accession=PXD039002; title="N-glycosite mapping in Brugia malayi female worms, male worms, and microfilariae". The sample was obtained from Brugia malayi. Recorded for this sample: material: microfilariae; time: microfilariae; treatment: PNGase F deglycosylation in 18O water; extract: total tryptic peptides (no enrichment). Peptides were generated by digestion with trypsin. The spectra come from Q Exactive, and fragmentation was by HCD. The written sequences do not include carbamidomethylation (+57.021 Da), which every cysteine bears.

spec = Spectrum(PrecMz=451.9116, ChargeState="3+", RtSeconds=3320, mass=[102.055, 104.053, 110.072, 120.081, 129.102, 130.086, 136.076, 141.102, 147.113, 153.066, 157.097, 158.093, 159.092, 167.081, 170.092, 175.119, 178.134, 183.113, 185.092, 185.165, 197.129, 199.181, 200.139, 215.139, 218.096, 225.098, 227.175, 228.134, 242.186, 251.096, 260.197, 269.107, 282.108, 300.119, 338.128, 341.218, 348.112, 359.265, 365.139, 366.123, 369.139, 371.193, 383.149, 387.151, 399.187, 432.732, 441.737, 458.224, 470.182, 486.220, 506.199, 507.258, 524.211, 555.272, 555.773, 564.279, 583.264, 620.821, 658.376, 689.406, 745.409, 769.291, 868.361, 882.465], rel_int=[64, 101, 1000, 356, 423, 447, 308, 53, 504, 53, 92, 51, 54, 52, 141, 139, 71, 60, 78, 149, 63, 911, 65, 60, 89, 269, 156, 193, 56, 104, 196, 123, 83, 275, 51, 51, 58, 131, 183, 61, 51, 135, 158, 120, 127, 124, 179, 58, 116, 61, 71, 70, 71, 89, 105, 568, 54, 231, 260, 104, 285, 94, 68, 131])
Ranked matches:
- LINMHSPSDVLK: secure, 99%
Modifications: none
Precursor error: +0.6 ppm
Bonds covered: 9 of 11
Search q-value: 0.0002
Protein's organism: Brugia malayi
What each peak is:
mz,ion
147.11,y1
260.20,y2
359.27,y3
658.38,y6
745.41,y7
882.47,y8
441.74,y8++
507.26,y9++
564.28,y10++
620.82,y11++
227.18,b2
341.22,b3
129.10,y1-H2O
130.09,y1-NH3
242.19,y2-H2O
432.73,y8-H2O++
555.27,y10-H2O++
199.18,a2
157.10,internal-SP-CO
167.08,internal-SP-H2O
185.09,internal-SP
200.14,internal-IN-CO
225.10,internal-HS
228.13,internal-IN
269.11,internal-MH
282.11,internal-PSD-H2O
300.12,internal-PSD
383.15,internal-NMH
387.15,internal-SPSD
399.19,internal-PSDV
470.18,internal-NMHS
104.05,imm M
110.07,imm H
555.77,y10-H2O++ isotope